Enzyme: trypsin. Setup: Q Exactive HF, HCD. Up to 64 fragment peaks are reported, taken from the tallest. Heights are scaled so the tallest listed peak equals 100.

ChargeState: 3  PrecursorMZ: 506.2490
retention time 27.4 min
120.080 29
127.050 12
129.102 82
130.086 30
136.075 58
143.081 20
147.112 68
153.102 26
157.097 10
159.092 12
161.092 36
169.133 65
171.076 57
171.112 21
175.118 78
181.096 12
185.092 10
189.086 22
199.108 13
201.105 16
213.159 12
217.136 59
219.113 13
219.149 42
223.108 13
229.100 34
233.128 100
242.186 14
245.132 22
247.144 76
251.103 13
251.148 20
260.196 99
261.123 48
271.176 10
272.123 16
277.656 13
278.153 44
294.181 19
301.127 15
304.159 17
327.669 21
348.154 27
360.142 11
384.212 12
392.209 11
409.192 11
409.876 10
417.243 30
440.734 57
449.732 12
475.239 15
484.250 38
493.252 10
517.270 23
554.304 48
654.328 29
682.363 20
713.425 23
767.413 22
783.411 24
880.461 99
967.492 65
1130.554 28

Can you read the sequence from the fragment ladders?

The precursor is at m/z 506.2490, its charge is 3+, and its neutral mass is 1515.725 Da.

y ions: C-terminus first, starting mass water plus a proton (19.018):
y1 175.118: +156.100 = R
y2 304.159: +129.041 = E
y3 417.243: +113.084 = L/I
y4 554.304: +137.061 = H
y5 682.363: +128.059 = Q
y6 783.411: +101.048 = T
y7 880.461: +97.050 = P
y8 967.492: +87.031 = S
y9 1130.554: +163.062 = Y
Interval from the last y ion to the full peptide (MH+): 386.18 = an unresolved gap

These steps get as far as [386.18 Da]YSPTQHLER, leaving the gaps open. L = Leu or Ile.

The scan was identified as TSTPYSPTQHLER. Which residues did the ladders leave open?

Gap 386.18 -> TSTP (386.180)
Peptide mass: 1515.732 Da (calculated).

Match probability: 99%
Fragment annotation: [(136.075, "immonium Y"), (161.092, "a(2)"), (171.076, "b(2)-18"), (175.118, "y(1)"), (189.086, "b(2)"), (272.123, "b(3)-18"), (277.656, "y(4)^2+"), (304.159, "y(2)"), (348.154, "int. PYS"), (392.209, "y(6)^2+"), (409.876, "y(10)^3+"), (417.243, "y(3)"), (440.734, "y(7)^2+"), (484.250, "y(8)^2+"), (554.304, "y(4)"), (682.363, "y(5)"), (783.411, "y(6)"), (880.461, "y(7)"), (967.492, "y(8)"), (1130.554, "y(9)")]